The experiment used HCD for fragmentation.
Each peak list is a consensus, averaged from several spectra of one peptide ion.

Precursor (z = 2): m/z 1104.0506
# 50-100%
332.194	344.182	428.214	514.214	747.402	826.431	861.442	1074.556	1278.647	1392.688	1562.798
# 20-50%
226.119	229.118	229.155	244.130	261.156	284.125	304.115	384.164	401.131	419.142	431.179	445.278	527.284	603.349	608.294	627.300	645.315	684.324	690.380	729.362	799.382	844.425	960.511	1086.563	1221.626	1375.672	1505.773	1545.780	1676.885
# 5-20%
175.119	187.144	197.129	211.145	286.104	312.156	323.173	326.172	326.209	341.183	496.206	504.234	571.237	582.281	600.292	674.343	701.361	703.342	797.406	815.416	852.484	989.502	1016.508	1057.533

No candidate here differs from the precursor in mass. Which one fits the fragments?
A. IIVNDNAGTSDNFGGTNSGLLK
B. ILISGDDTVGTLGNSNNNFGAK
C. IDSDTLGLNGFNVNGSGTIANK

Answer C: IDSDTLGLNGFNVNGSGTIANK.

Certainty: firm, 99%
Peak assignments: 229.118: b2, 244.130: y2-NH3, 261.156: y2, 286.104: int SDT-H2O, 304.115: int SDT, 332.194: y3, 419.142: int DSDT, 431.179: b4, 445.278: y4, 514.214: b5-H2O, 603.349: y6, 627.300: b6-H2O, 645.315: b6, 684.324: b7-H2O, 690.380: y7, 747.402: y8, 797.406: b8-H2O, 815.416: b8, 844.425: y9-NH3, 861.442: y9, 960.511: y10, 1057.533: y11-NH3, 1074.556: y11, 1221.626: y12, 1278.647: y13, 1375.672: y14-NH3, 1392.688: y14, 1505.773: y15, 1545.780: y16-NH3, 1562.798: y16